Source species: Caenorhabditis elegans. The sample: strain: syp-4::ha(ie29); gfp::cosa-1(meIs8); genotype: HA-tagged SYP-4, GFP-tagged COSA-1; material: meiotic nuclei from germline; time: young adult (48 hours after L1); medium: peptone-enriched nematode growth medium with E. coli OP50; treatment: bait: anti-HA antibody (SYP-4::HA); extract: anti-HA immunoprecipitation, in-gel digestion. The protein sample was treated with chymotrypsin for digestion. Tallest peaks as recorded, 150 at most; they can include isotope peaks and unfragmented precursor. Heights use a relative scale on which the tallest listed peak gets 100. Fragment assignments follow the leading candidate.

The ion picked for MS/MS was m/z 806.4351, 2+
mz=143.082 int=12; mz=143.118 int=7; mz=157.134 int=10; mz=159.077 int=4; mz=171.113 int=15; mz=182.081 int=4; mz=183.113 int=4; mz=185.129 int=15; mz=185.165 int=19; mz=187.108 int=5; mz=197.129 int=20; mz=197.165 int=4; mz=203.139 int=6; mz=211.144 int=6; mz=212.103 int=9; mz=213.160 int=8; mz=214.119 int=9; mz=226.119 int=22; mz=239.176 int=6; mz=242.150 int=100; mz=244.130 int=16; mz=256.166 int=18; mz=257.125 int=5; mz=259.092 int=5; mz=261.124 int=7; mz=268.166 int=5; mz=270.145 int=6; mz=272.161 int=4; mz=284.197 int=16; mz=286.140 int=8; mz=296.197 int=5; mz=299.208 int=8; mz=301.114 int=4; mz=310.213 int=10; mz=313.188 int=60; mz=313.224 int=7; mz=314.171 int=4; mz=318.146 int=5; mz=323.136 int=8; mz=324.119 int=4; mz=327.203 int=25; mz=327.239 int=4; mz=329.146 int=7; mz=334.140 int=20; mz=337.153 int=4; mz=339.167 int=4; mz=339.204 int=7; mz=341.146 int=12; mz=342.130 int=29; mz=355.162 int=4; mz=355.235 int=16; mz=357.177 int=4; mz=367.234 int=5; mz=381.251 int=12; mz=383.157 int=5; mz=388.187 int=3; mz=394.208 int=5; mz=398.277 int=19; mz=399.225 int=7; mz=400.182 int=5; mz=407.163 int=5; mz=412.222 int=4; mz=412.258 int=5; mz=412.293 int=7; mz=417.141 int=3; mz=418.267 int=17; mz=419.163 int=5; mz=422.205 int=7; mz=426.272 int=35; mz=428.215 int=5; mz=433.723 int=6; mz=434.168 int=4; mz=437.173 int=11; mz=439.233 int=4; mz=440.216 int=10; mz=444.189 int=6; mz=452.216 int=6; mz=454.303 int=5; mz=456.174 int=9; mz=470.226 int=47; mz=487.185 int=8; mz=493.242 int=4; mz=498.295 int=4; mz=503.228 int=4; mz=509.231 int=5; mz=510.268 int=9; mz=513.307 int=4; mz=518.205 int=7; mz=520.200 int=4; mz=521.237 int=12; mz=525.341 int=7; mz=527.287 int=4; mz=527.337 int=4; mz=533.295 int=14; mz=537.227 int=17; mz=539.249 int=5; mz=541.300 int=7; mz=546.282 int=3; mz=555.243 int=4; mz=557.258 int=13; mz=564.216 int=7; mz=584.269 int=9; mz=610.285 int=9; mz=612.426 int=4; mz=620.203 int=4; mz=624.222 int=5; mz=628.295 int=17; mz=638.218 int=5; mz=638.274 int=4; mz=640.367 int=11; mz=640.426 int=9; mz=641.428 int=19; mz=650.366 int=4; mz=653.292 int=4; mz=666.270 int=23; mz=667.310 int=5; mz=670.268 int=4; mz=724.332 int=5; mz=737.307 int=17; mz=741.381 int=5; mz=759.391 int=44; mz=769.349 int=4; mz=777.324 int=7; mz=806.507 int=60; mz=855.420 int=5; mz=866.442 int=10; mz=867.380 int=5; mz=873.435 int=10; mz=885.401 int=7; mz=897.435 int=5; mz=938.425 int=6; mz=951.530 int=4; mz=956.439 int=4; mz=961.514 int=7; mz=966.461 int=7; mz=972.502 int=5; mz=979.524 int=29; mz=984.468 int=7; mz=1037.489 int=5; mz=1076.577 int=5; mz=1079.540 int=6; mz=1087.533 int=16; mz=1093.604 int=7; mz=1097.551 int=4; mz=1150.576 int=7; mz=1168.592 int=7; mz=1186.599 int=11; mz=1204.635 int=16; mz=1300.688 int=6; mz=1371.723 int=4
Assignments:
203.139  y2
418.267  y4
533.295  y5
759.391  y7
873.435  y8
972.502  y9
1087.533  y10
1186.599  y11
143.082  b2
242.150  b3
313.188  b4
426.272  b5
525.341  b6
640.367  b7
185.129  y2-H2O
272.161  y3-H2O
741.381  y7-H2O
855.420  y8-H2O
428.215  y8-H2O++
1168.592  y11-H2O
398.277  a5
284.197  int VAL
314.171  int VDV
323.136  int NPE-H2O
324.119  int PED-H2O
329.146  int DVN
341.146  int NPE
342.130  int PED
355.235  int AVAL
399.225  int ALVD
440.216  int VNPE
456.174  int NPED
470.226  int PEDK
557.258  int PEDKS
628.295  int PEDKSA
Call: AAVALVDVNPEDKSAL, confident, 99%
Intensity explained: 40%
Bonds covered: 11 of 15
Residues the ladder does not order: P10-E11, K13-S14, A15-L16